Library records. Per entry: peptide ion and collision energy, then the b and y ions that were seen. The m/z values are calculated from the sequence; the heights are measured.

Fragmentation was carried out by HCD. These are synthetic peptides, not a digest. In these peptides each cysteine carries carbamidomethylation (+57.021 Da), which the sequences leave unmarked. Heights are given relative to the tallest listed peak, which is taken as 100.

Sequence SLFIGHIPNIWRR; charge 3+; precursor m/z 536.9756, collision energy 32
<peaks>
175.12 [10] y_1
201.12 [24] b_2
348.19 [14] b_3
421.24 [16] y_6++
461.28 [1] b_4
477.79 [8] y_7++
517.30 [2] y_3
518.30 [1] b_5
546.31 [14] y_8++
546.81 [8] b_10++
574.83 [97] y_9++
631.37 [64] y_10++
704.90 [100] y_11++
761.44 [1] y_12++
841.48 [11] y_6
</peaks>

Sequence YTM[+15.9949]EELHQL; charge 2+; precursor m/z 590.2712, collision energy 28
<peaks>
132.10 [3] y_1
260.16 [16] y_2
265.12 [44] b_2
397.22 [35] y_3
412.15 [8] b_3
458.22 [32] y_7++
460.69 [6] b_7++
508.74 [55] y_8++
510.30 [20] y_4
524.72 [15] b_8++
541.20 [6] b_4
639.35 [20] y_5
670.24 [6] b_5
768.39 [53] y_6
783.32 [4] b_6
915.42 [100] y_7
920.38 [12] b_7
1016.47 [33] y_8
</peaks>

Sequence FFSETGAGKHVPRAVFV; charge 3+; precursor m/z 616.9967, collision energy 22
<peaks>
118.09 [6] y_1
265.15 [2] y_2
295.14 [19] b_2
382.18 [2] b_3
394.24 [1] y_7++
462.77 [3] y_8++
531.75 [4] b_10++
581.29 [9] b_11++
619.36 [6] y_12++
669.89 [11] y_13++
688.41 [10] y_6
734.41 [6] y_14++
777.92 [100] y_15++
851.46 [12] y_16++
866.45 [5] b_16++
</peaks>

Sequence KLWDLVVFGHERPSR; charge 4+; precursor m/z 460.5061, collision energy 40
<peaks>
175.12 [22] y_1
242.19 [5] b_2
258.16 [3] y_4++
261.14 [3] y_6+++
262.15 [2] y_2
280.15 [1] y_7+++
322.68 [3] y_5++
329.17 [2] y_8+++
359.20 [20] y_3
362.19 [2] y_9+++
391.21 [9] y_6++
419.72 [44] y_7++
428.27 [11] b_3
493.25 [100] y_8++
515.30 [8] y_4
542.79 [89] y_9++
543.29 [77] b_4
592.32 [11] y_10++
644.35 [2] y_5
648.86 [2] y_11++
656.38 [24] b_5
706.38 [4] y_12++
755.45 [9] b_6
838.43 [3] y_7
854.51 [2] b_7
</peaks>

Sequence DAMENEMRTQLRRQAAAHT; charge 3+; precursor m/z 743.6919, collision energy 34
<peaks>
120.07 [17] y_1
129.07 [3] y_2++
187.07 [80] b_2
257.12 [67] y_2
318.11 [28] b_3
328.16 [9] y_3
399.20 [8] y_4
447.15 [15] b_4
470.24 [6] y_5
576.32 [7] y_10++
626.85 [10] y_11++
738.34 [100] b_12++
754.40 [12] y_7
816.39 [7] b_13++
880.42 [7] b_14++
951.46 [10] b_16++
956.48 [16] y_16++
986.98 [9] b_17++
</peaks>

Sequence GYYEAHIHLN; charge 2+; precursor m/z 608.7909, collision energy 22
<peaks>
133.06 [7] y_1
221.09 [14] b_2
246.14 [16] y_2
383.20 [16] y_3
384.16 [13] b_3
417.22 [3] y_7++
486.22 [43] b_8++
496.29 [17] y_4
498.75 [66] y_8++
513.20 [8] b_4
542.76 [100] b_9++
580.28 [7] y_9++
584.24 [11] b_5
633.35 [25] y_5
704.38 [29] y_6
721.29 [14] b_6
833.43 [30] y_7
834.38 [21] b_7
971.44 [36] b_8
996.49 [36] y_8
1084.52 [4] b_9
</peaks>

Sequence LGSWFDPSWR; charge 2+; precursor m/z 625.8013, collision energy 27
<peaks>
171.11 [12] b_2
175.12 [4] y_1
258.14 [11] b_3
361.20 [2] y_2
404.19 [1] y_6++
444.22 [5] b_4
448.23 [2] y_3
497.23 [7] y_7++
540.75 [4] y_8++
545.28 [100] y_4
569.26 [1] y_9++
591.29 [3] b_5
660.31 [43] y_5
706.32 [6] b_6
807.38 [73] y_6
890.40 [1] b_8
993.46 [16] y_7
1080.49 [9] y_8
1137.51 [17] y_9
</peaks>

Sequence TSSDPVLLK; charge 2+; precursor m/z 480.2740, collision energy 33
<peaks>
147.11 [58] y_1
189.09 [47] b_2
260.20 [28] y_2
285.20 [13] y_5++
373.28 [18] y_3
391.15 [5] b_4
569.40 [100] y_5
684.43 [23] y_6
771.46 [71] y_7
858.49 [36] y_8
</peaks>

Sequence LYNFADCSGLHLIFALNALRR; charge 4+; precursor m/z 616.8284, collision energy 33
<peaks>
175.12 [19] y_1
277.15 [33] b_2
391.20 [14] b_3
480.79 [5] y_8++
527.65 [5] y_14+++
537.33 [10] y_9++
580.99 [24] y_15+++
593.87 [11] y_10++
619.34 [43] y_16+++
643.02 [38] y_17+++
662.40 [31] y_11++
692.04 [17] y_18+++
747.46 [34] y_13++
790.97 [77] y_14++
870.99 [58] y_15++
928.50 [91] y_16++
964.02 [100] y_17++
1037.55 [12] y_18++
</peaks>